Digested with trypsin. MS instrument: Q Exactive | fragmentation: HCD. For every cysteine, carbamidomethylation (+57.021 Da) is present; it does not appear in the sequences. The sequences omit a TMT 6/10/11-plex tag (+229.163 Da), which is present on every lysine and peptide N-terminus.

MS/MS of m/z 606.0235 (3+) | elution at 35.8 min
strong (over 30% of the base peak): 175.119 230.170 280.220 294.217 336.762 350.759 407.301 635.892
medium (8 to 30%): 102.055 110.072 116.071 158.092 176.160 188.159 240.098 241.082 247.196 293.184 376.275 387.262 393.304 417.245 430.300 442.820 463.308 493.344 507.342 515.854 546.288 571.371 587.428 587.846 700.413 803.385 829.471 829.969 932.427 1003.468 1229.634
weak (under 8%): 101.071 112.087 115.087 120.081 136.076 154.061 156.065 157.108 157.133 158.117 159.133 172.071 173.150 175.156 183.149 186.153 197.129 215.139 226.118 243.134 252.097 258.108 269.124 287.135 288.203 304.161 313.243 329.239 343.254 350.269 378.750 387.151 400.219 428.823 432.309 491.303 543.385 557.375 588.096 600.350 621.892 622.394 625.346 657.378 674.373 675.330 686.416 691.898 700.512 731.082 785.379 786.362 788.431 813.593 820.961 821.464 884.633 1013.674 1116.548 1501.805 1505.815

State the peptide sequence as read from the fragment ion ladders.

Taking the precursor at m/z 606.0235 with its charge of 3+, we get a neutral mass of 1815.049 Da.

y series, read from the C-terminus, starting from water plus a proton (19.018):
y1 175.119: +156.101 = R
y2 304.161: +129.042 = E
y3 417.245: +113.084 = L/I
y4 546.288: +129.043 = E
y5 675.330: +129.042 = E
y6 803.385: +128.055 = Q
y7 932.427: +129.042 = E
y8 1003.468: +71.041 = A
y9 1116.548: +113.080 = L/I
y10 1229.634: +113.086 = L/I
Last y ion to whole peptide (MH+): 586.42 = K(+229.16) with the terminal +229.16

b ions, from the N-terminus, starting at a proton (1.007):
b1 587.428: +586.421 = K(+229.16) with the terminal +229.16
b2 700.512: +113.084 = L/I
b3 813.593: +113.081 = L/I
b4 884.633: +71.040 = A
b5 1013.674: +129.041 = E

Record: peptide KLLAEQEELER, matched; mass 1815.051 Da, calculated. The steps do not tell L from I, so the letters chosen there are not shown by the ladders.

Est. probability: 99%
Assigned peaks: [(101.071, "Q immonium"), (102.055, "E immonium"), (112.087, "R-NH3 immonium"), (157.108, "y1-H2O"), (158.092, "y1-NH3"), (175.119, "y1"), (215.139, "internal-EL-CO"), (230.170, "cleaved tag"), (240.098, "internal-EQ-H2O"), (243.134, "internal-EL"), (258.108, "internal-EQ"), (287.135, "y2-NH3"), (294.217, "b1²⁺"), (304.161, "y2"), (350.759, "b2²⁺"), (387.151, "internal-EQE"), (400.219, "y3-NH3"), (407.301, "b3²⁺"), (417.245, "y3"), (442.820, "b4²⁺"), (507.342, "b5²⁺"), (546.288, "y4"), (571.371, "b6²⁺"), (587.428, "b1"), (600.350, "precursor-NH3³⁺"), (635.892, "b7²⁺"), (675.330, "y5"), (691.898, "b8-NH3²⁺"), (700.413, "b8²⁺"), (700.512, "b2"), (785.379, "y6-H2O"), (786.362, "y6-NH3"), (803.385, "y6"), (813.593, "b3"), (884.633, "b4"), (932.427, "y7"), (1003.468, "y8"), (1013.674, "b5"), (1116.548, "y9"), (1229.634, "y10")]